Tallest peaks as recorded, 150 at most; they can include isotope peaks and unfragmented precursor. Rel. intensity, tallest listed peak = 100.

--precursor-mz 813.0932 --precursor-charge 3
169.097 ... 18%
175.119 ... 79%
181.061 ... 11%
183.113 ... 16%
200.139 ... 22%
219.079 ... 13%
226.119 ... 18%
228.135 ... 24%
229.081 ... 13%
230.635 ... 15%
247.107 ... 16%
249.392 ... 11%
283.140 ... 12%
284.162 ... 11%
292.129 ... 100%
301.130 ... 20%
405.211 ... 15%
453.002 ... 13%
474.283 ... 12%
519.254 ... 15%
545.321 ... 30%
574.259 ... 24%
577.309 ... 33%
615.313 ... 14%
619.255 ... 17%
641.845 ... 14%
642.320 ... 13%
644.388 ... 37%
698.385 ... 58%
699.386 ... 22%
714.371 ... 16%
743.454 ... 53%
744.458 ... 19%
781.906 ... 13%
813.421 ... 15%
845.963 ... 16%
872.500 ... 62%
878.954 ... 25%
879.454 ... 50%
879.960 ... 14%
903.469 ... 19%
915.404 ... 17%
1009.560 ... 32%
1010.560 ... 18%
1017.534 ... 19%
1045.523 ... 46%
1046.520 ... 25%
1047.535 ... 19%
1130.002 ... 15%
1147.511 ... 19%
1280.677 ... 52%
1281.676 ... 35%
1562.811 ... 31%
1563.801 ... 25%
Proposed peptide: SGFINLDKPANPSSHEVVAWIR (99%)
Modifications: none | Chemical formula: C110H169N31O32 | Monoisotopic mass: 2436.2550 Da | Backbone bonds with an ion: 14 of 21 | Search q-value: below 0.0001 | From protein: H/ACA ribonucleoprotein complex subunit DKC1 (dkc1, A0A8C4E0R6) | Protein positions: 85-106 | Taxon: Dicentrarchus labrax
Marked peaks: 175.12 y1 +R, 474.28 y3 +WI, 545.32 y4 +A, 644.39 y5 +V, 743.45 y6 +V, 872.50 y7 +E, 1009.56 y8 +H, 1280.68 y11 +PSS, 1562.81 y14 +PAN, 781.91 y14(2+), 845.96 y15(2+) +K, 903.47 y16(2+) +D, 292.13 b3 +SGF, 405.21 b4 +I, 519.25 b5 +N, 615.31 b6-17, 169.10 internal PA, 200.14 internal IN-28, 228.14 internal IN, 283.14 internal PAN, 744.46 y6 isotope, 1010.56 y8 isotope, 1281.68 y11 isotope

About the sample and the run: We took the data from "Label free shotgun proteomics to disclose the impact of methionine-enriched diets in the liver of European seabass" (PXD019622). The sample originates from Dicentrarchus labrax. Conditions of this sample: material: liver; time: 85 days of feeding. The proteins were cleaved with trypsin. Data were collected on Q Exactive.